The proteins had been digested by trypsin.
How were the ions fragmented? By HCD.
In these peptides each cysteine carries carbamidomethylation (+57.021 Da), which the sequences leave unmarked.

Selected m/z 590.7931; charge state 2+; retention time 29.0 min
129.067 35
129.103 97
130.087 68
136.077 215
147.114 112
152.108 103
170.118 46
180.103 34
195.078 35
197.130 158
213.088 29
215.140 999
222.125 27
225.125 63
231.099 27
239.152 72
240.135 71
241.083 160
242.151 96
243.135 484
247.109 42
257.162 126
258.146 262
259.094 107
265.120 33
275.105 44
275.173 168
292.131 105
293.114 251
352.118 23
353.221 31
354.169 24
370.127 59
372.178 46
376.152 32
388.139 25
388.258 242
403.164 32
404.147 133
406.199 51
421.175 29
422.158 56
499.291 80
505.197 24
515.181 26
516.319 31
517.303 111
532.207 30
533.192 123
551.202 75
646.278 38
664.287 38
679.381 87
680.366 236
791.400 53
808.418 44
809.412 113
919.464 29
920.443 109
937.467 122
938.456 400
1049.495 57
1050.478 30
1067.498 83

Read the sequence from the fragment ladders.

The precursor is at m/z 590.7931, its charge is 2+, and its neutral mass is 1179.572 Da.

Starting from water plus a proton (19.018), the y series reads from the C-terminus:
y1 147.114: +128.096 = K
y2 275.173: +128.059 = Q
y3 388.258: +113.085 = L/I
y4 517.303: +129.045 = tentatively E
y5 680.366: +163.063 = Y
y6 809.412: +129.046 = E
y7 938.456: +129.044 = E
y8 1067.498: +129.042 = E
Last y -> MH+ (whole peptide): 113.08 = L/I

b series | from N-terminus | start H+ (1.007):
b2 243.135: +242.128 = a gap that may be E + L/I, or K + N (this step gives no order)
b3 372.178: +129.043 = E
b5 664.287: +292.109 = a gap that may be E + Y (this step gives no order)

Partial sequence: LEEEY<gap 129.045>LQK. L stands for leucine or isoleucine, which have the same mass.

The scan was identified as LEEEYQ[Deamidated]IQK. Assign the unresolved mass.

Gap 129.045 -> Q[Deamidated] (129.043)
Peptide mass: 1179.566 Da (calculated).

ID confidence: 0.99
Matched peaks: 215.14 -> a2+; 243.14 -> b2+; 938.46 -> y7+; 258.15 -> y2-NH3+; 293.11 -> internal EY; 388.26 -> y3+; 680.37 -> y5+; 136.08 -> imm Y; 275.17 -> y2+; 241.08 -> internal EE-H2O; 404.15 -> internal EEY-H2O; 257.16 -> y2-H2O+; 809.41 -> y6+; 147.11 -> y1+; 517.30 -> y4+; 920.44 -> y7-H2O+; 259.09 -> internal EE; 129.10 -> y1-H2O+; 242.15 -> internal IQ; 1067.50 -> y8+; 499.29 -> y4-H2O+; 551.20 -> internal EEEY; 130.09 -> y1-NH3+; 225.13 -> b2-H2O+; 370.13 -> internal EEE-H2O; 422.16 -> internal EEY; 791.40 -> y6-H2O+; 406.20 -> internal YQ[Deamidated]I; 372.18 -> b3+; 275.11 -> internal EY-H2O; 664.29 -> b5+; 646.28 -> b5-H2O+; 265.12 -> internal EY-CO; 1050.48 -> y8-NH3+; 231.10 -> internal EE-CO; 388.14 -> internal EEE; 354.17 -> b3-H2O+